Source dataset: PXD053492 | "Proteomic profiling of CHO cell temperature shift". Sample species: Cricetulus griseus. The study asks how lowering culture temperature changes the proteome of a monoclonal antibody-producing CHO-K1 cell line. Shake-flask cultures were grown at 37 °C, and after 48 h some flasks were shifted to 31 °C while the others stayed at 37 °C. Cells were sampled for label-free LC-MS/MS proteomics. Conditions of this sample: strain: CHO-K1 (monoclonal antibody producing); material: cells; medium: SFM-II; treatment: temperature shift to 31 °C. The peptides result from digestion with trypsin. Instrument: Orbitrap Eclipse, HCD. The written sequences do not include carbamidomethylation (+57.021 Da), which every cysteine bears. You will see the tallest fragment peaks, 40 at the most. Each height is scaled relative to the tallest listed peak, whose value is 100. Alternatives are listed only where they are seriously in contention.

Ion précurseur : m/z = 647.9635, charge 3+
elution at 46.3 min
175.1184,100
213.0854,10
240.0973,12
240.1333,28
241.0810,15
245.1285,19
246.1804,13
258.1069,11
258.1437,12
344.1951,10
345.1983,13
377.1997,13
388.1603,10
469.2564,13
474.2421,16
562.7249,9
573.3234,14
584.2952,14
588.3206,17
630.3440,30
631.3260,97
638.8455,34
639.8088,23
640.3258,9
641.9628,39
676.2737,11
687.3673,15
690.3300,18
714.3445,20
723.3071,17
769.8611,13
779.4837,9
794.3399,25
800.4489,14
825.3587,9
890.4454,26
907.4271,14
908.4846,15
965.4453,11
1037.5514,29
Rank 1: QEEQMETEHINPVTEK, 0.99
Chemical formula: C80H128N22O32S
Monoisotopic mass: 1940.8786 Da
Bonds covered: 9 of 15
Species: Cricetulus griseus
Fragment assignments:
ion	m/z
precursor-H2O+++	641.9628
y(11)-H2O++	639.8088
y(12)++	714.3445
b(2)-NH3+	241.0810
y(6)+	687.3673
y(10)++	584.2952
y(5)+	573.3234
y(7)+	800.4489
y(15)++	907.4271
y(13)-NH3++	769.8611
y(3)+	377.1997
y(8)++	469.2564
b(2)-H2O+	240.0973
y(2)-H2O+	258.1437
b(2)+	258.1069
b(11)-H2O++	676.2737
b(14)-NH3++	825.3587
b(9)-H2O++	562.7249